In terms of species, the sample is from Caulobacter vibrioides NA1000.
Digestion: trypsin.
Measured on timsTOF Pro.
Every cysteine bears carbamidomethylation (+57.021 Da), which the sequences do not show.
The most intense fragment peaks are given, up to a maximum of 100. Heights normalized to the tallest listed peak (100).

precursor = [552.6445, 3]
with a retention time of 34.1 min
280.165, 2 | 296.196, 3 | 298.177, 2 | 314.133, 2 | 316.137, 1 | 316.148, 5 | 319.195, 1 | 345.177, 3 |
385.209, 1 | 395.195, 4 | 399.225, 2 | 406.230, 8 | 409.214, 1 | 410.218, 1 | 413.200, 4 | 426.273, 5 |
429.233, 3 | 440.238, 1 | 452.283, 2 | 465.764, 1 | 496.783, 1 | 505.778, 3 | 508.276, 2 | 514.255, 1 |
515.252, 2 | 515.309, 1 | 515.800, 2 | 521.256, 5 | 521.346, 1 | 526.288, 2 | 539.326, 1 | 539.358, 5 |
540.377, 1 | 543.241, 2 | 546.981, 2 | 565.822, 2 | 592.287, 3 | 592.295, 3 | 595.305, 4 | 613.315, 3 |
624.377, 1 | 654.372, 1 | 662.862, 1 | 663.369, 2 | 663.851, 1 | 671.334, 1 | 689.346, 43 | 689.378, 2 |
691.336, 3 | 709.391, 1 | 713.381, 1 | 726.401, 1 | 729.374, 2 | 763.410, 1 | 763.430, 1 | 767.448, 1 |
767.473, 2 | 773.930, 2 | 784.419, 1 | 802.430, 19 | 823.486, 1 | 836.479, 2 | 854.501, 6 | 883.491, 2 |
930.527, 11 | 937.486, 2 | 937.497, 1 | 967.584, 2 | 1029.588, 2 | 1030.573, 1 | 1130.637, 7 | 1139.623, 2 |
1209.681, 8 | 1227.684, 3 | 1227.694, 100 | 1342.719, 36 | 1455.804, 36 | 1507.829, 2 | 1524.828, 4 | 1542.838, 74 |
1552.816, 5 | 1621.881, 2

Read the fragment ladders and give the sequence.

The precursor, m/z 552.6445 with charge state 3+, has neutral mass 1654.912 Da.

The y series goes from the C-terminus, and its starting value is water plus a proton (19.018):
y ion 319.195: +300.177 = a gap that this step does not resolve
y ion 406.230: +87.035 = S
y ion 521.256: +115.026 = D
y ion 592.295: +71.039 = A
y ion 689.346: +97.051 = P
y ion 802.430: +113.084 = L/I
y ion 930.527: +128.097 = K
y ion 1029.588: +99.061 = V
y ion 1130.637: +101.049 = T
y ion 1227.694: +97.057 = P
y ion 1342.719: +115.025 = D
y ion 1455.804: +113.085 = L/I
y ion 1542.838: +87.034 = S
MH+ - last y ion: 113.08 = L/I

b series, read from the N-terminus, beginning at a proton (1.007):
b ion 429.233: +428.226 = a gap that this step does not resolve
b ion 526.288: +97.055 = P
b ion 726.401: +200.113 = a gap (could be L/I + S, or T + V, in either order)
b ion 854.501: +128.100 = K
b ion 967.584: +113.083 = L/I

Combined: LSLDPTVKLPADS{300.177}. These steps give only the mass of each gap. L is written for L/I.

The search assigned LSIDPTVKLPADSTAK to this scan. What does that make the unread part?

The gap of 300.177 is TAK, calculated 300.180.
Peptide mass: 1654.914 Da (calculated).

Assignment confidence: very high, 99%
Peak labels:
280.165	PTV-H2O internal
296.196	b3-H2O
298.177	PTV internal
314.133	DPT internal
316.148	SID internal
319.195	y3
345.177	y7++
406.230	y4
413.200	SIDP internal
426.273	PTVK internal
429.233	b4
465.764	y9++
508.276	b5-H2O
515.309	y10++
521.256	y5
526.288	b5
539.358	PTVKL internal
543.241	PADSTA internal
565.822	y11++
592.295	y6
662.862	y13-H2O++
663.369	y13-H2O++ isotope
671.334	y7-H2O
689.346	y7
726.401	b7
763.410	y15-NH3++
784.419	y8-H2O
802.430	y8
836.479	b8-H2O
854.501	b8
930.527	y9
967.584	b9
1029.588	y10
1130.637	y11
1209.681	y12-H2O
1227.694	y12
1342.719	y13
1455.804	y14
1524.828	y15-H2O
1542.838	y15